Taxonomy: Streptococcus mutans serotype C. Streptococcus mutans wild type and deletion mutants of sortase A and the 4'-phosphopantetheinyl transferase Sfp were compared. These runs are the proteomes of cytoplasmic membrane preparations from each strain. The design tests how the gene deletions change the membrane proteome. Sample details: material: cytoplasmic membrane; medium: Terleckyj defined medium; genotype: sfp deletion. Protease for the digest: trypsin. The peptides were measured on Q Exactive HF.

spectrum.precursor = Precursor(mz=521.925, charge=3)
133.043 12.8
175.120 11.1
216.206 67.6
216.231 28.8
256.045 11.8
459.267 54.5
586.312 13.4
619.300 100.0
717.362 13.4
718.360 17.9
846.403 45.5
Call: KAISEGMEVC[Carbamidomethyl]GINR
Estimated confidence: 0.90
Calculated mass: 1562.7545 Da
Bonds covered: 6 of 13
Organism: Streptococcus mutans
Measured neutral mass: 1562.753 Da
Peaks accounted for: 175.120 -> y1+, 459.267 -> y4+, 619.300 -> y5+, 718.360 -> y6+, 586.312 -> b6+, 717.362 -> b7+, 846.403 -> b8+, 133.043 -> Imm-C(cam)